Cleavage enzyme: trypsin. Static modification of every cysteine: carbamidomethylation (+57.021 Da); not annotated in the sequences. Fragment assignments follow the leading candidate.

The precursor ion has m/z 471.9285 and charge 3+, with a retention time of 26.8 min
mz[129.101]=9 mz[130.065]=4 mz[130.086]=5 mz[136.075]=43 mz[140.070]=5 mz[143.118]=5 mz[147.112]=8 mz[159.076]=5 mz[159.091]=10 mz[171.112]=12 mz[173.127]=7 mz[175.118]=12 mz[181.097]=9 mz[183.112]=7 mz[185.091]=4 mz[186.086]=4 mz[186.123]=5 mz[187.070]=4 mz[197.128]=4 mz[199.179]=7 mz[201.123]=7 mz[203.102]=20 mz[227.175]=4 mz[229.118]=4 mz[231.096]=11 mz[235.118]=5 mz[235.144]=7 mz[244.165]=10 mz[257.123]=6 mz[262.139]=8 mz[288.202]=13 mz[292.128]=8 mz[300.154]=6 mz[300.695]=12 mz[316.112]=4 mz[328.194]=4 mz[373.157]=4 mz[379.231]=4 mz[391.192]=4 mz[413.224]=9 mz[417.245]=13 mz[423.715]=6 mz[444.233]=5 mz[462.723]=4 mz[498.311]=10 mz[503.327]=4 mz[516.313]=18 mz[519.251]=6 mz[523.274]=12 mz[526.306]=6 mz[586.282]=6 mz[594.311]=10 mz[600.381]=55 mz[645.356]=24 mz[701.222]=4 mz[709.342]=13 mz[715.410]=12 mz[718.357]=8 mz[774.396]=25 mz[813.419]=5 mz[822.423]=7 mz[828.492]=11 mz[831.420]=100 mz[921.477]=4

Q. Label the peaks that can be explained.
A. 147.112 y(1) | 503.327 y(4) | 600.381 y(5) | 300.695 y(5)^2+ | 715.410 y(6) | 828.492 y(7) | 231.096 b(2) | 586.282 b(6) | 129.101 y(1)-H2O | 130.086 y(1)-NH3 | 203.102 a(2) | 257.123 int(AAN)

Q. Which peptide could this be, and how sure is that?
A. TEAANVLDPSLRK
How sure: 99%

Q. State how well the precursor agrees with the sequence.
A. Against the calculated m/z of 471.9281, the error is +0.9 ppm.

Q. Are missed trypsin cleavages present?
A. 1: after R12.

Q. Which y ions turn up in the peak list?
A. y1, y4, y5, y6 and y7.

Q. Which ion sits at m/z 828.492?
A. m/z 828.492 is y(7): the last 7 residues (LDPSLRK), charge 1+.